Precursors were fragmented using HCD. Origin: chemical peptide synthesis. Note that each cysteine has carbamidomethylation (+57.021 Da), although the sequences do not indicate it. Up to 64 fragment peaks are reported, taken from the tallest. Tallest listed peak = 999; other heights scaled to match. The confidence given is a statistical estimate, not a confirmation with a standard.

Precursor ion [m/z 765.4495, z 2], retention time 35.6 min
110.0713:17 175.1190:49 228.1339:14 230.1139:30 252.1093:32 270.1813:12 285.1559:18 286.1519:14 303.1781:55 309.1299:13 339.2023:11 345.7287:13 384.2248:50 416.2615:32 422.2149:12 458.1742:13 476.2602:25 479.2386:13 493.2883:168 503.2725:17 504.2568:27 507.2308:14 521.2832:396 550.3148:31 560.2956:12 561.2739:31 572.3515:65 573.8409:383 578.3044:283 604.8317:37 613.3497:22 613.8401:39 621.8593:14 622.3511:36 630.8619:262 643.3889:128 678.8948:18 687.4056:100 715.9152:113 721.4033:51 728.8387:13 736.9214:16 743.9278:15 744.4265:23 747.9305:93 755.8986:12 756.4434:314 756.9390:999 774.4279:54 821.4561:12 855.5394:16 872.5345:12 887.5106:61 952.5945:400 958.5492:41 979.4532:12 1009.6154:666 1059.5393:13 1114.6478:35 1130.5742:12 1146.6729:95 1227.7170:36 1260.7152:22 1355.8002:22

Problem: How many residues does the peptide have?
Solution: Length: 16 residues.

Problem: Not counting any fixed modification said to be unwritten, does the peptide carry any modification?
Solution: Negative.

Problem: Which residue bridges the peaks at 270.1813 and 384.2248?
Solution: The two peaks differ by 114.0435; this matches asparagine (N), residue mass 114.0429.

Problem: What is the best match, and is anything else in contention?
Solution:
1. VGINHGPVIAGVIGAR - 0.99

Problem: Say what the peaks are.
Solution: 110.0713 -> imm. H | 175.1190 -> y1 | 228.1339 -> int IN | 252.1093 -> int NH | 270.1813 -> b3 | 285.1559 -> int GIN | 286.1519 -> y3-NH3 | 303.1781 -> y3 | 309.1299 -> int NHG | 384.2248 -> b4 | 416.2615 -> y4 | 422.2149 -> int GINH | 493.2883 -> a5 | 503.2725 -> b5-H2O | 504.2568 -> b5-NH3 | 521.2832 -> b5 | 560.2956 -> b6-H2O | 561.2739 -> b6-NH3 | 572.3515 -> y6 | 573.8409 -> y12++ | 578.3044 -> b6 | 622.3511 -> y13-NH3++ | 630.8619 -> y13++ | 643.3889 -> y7 | 678.8948 -> y14-NH3++ | 687.4056 -> y14++ | 715.9152 -> y15++ | 756.4434 -> precursor-H2O++ | 756.9390 -> precursor-NH3++ | 774.4279 -> b8 | 855.5394 -> y9 | 887.5106 -> b9 | 952.5945 -> y10 | 958.5492 -> b10 | 1009.6154 -> y11 | 1146.6729 -> y12 | 1227.7170 -> b13 | 1260.7152 -> y13

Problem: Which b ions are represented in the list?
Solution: b3, b4, b5, b6, b8, b9, b10 and b13.